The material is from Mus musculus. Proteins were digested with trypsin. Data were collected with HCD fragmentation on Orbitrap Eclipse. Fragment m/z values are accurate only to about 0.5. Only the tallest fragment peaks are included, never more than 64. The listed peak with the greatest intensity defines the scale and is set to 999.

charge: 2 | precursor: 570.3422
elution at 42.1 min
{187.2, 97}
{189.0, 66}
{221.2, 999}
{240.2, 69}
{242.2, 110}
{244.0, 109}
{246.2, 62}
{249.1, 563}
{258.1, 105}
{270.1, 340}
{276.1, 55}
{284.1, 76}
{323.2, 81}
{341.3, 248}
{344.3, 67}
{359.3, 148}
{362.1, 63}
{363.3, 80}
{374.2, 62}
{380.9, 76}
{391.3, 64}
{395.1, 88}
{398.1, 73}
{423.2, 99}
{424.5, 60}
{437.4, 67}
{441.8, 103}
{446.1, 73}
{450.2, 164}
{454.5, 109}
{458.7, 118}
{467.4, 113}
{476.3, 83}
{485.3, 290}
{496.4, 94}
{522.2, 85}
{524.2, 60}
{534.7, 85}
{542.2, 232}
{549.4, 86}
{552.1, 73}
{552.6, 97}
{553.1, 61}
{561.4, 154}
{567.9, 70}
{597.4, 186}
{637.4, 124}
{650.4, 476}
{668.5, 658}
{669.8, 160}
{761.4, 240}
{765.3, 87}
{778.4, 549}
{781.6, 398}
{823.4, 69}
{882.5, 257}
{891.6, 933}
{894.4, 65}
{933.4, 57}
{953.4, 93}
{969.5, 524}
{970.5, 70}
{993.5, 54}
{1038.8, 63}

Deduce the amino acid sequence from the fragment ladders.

Precursor m/z 570.3422 at 2+ works out to 1138.670 Da neutral mass.

Starting from water plus a proton (19.018), the y series reads from the C-terminus:
y2 246.2: +227.2 = a gap consistent with A + R, or K/Q + V, or L/I + N
y4 496.4: +250.2 = a gap consistent with H + L/I, or S + Y
y5 597.4: +101.0 = T
y6 668.5: +71.1 = A
y7 781.6: +113.1 = L/I
y8 882.5: +100.9 = T
y9 969.5: +87.0 = S
Difference between MH+ and the last y ion: 170.2 = a gap consistent with A + V, or G + L/I

b series, N-terminal residue first, counted from a proton (1.007):
b(n) 258.1: +257.1 = a gap consistent with A + W, or C(+57.02) + P, or E + K/Q, or R + T
b(n) 894.4: +636.3 = an unresolved gap
b(n) 993.5: +99.1 = V
MH+ - H2O - last b ion: 128.2 = K/Q

These steps get as far as {170.2}STLAT{250.2}V(K/Q), leaving the gaps open. I and L are not distinguished.

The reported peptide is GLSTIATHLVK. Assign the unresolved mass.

GL accounts for the 170.2 gap (calc. 170.106).
HL accounts for the 250.2 gap (calc. 250.143).
Whole peptide: calculated 1138.671 Da, measured 1138.670.

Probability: 0.99
Fragment matches: 246.2 is y2+, 496.4 is y4+, 597.4 is y5+, 668.5 is y6+, 781.6 is y7+, 882.5 is y8+, 441.8 is y8++, 969.5 is y9+, 485.3 is y9++, 542.2 is y10++, 258.1 is b3+, 894.4 is b9+, 993.5 is b10+, 240.2 is b3-H2O+, 341.3 is b4-H2O+ or y3-H2O+, 359.3 is y3+ or b4+, 561.4 is precursor-H2O++, 970.5 is y9+ M+1